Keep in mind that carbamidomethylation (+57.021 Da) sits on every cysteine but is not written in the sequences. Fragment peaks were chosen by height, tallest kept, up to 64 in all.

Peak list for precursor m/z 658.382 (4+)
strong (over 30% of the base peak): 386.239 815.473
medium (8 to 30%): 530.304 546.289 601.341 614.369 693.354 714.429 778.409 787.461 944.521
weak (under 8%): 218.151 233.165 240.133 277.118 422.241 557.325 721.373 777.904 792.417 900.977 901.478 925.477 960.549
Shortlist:
1. KIVLCPPAKPLIDQIETIANQLR (90%)
Modified residues: only the fixed ones | Cleavages seen: 8 of 22 | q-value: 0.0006 | Organism: Pseudomonas putida | Measured neutral mass: 2629.499 Da | Residues the ladder does not order: K1-C5, P7-Q14, N20-R23
Fragment annotation: 530.304 y4+; 601.341 y5+; 614.369 b5+; 714.429 y6+; 787.461 b14++; 815.473 y7+; 944.521 y8+; 960.549 y17++

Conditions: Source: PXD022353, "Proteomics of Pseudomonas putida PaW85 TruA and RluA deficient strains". The origin of the sample is Pseudomonas putida KT2440. Experimental condition: strain: PaW85 (KT2440 isogenic); material: whole cells; genotype: truA deletion; medium: M9 glucose + casamino acids; time: mid-log phase. The proteins underwent trypsin digestion. Tandem mass spectra were obtained on LTQ Orbitrap XL.